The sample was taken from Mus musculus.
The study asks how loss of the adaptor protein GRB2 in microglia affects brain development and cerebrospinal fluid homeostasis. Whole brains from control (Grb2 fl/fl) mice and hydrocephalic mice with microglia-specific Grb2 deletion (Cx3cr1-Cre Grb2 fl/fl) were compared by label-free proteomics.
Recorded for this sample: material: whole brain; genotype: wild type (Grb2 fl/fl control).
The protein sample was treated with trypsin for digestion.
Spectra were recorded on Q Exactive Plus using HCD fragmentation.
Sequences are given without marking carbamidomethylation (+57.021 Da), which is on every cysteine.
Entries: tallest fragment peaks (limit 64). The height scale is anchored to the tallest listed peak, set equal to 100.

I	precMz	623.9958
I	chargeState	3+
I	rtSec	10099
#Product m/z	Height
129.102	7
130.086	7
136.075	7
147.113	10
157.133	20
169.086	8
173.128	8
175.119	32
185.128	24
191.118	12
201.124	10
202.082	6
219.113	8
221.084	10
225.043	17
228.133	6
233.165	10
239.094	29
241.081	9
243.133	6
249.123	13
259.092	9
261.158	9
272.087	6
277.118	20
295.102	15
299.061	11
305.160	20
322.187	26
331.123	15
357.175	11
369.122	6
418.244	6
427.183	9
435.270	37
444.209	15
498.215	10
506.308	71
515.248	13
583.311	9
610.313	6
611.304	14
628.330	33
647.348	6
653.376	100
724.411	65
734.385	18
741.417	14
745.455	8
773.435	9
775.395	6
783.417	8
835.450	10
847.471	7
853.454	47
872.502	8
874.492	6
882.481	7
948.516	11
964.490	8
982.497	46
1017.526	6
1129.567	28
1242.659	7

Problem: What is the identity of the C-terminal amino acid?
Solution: Arginine, R.

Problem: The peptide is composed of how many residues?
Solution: 16 amino acid residues.

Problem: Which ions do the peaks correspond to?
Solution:
175.119 → y1
322.187 → y2
435.270 → y3
506.308 → y4
653.376 → y5
724.411 → y6
853.454 → y7
982.497 → y8
1129.567 → y9
1242.659 → y10
185.128 → b2
628.330 → b6
741.417 → b7
1017.526 → b9
305.160 → y2-NH3
418.244 → y3-NH3
835.450 → y7-H2O
964.490 → y8-H2O
611.304 → b6-NH3
157.133 → a2
173.128 → IS-CO internal
191.118 → AF-CO internal
201.124 → IS internal
202.082 → SN internal
219.113 → AF internal
233.165 → LF-CO internal
241.081 → EE-H2O internal
243.133 → EL internal
249.123 → FE-CO internal
259.092 → EE internal
261.158 → LF internal
277.118 → FE internal
331.123 → SNE internal
357.175 → NEL internal
444.209 → ISNE internal

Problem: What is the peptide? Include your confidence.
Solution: IAISNELFEEAFAIFR
Confidence: 99%
Could also be: none close

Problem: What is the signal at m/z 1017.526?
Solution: The peak at m/z 1017.526 is b9: the first 9 residues (IAISNELFE), charge 1+.

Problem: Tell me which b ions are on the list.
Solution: b2, b6, b7 and b9.

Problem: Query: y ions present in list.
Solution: y1, y2, y3, y4, y5, y6, y7, y8, y9 and y10.

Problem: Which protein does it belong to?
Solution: Clathrin heavy chain 1 (Cltc, Q68FD5), residues 1058 to 1073; the same sequence is also encoded elsewhere (other genes: 1).